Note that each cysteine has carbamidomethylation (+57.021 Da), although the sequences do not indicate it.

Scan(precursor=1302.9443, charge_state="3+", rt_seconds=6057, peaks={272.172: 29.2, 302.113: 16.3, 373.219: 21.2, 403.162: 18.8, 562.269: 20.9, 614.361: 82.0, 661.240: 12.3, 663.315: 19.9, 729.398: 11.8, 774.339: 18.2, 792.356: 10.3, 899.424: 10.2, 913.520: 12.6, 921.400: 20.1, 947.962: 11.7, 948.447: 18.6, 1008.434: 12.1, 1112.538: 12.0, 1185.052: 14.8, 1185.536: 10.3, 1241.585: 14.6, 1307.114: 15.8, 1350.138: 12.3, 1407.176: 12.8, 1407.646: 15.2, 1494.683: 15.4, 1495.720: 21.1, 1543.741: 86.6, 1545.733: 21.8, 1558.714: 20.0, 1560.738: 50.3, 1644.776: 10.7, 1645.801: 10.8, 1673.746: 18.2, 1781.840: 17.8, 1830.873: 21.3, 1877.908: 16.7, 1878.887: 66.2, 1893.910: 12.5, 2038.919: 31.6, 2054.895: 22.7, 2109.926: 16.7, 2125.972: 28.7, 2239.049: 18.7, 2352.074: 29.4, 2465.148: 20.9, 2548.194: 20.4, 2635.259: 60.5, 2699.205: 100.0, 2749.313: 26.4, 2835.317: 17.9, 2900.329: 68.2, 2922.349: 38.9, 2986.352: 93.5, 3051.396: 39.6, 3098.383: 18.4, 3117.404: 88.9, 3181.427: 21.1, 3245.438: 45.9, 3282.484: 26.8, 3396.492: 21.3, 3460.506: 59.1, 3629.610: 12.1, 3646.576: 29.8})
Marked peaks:
* 272.172 = y2
* 373.219 = y3
* 614.361 = y5
* 729.398 = y6
* 913.520 = y8
* 1543.741 = y14
* 1644.776 = y15
* 1781.840 = y16
* 1878.887 = y17
* 2038.919 = y18
* 2352.074 = y21
* 2465.148 = y22
* 2699.205 = y24
* 1350.138 = y24++
* 2986.352 = y27
* 3460.506 = y31
* 3646.576 = y32
* 562.269 = b4
* 663.315 = b5
* 792.356 = b6
* 921.400 = b7
* 1008.434 = b8
* 2125.972 = b18
* 2635.259 = y24-CH4SO
* 3098.383 = y28-NH3
* 3629.610 = y32-NH3
* 774.339 = b6-H2O
* 302.113 = internal WD
* 403.162 = internal WDT
Best candidate: FIWDTEESSLSM(ox)IELACPHTPESGMEALDQITPR
Reliability: 0.90
Molecular formula: C168H260N42O59S3; Calculated mass: 3905.7798 Da; Share of listed intensity explained: 54%; Backbone bonds with an ion: 20 of 33; Organism: Sordaria macrospora; Neutral mass: 3905.811 Da; Order not fixed by the main ion series: F1-I2, S9-L10, S11-M12, E14-A16, P21-E26, A27-L28, Q30-I31, P33-R34

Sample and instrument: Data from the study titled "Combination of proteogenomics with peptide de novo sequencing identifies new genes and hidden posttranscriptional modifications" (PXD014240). Taxon: Sordaria macrospora. Sample conditions: strain: R19027 (wild type); genotype: wild type; genome: PRJNA391581; material: mycelium; time: 7 days; medium: BMM liquid medium; method: trypsin digestion, pH 8. The proteins underwent trypsin digestion.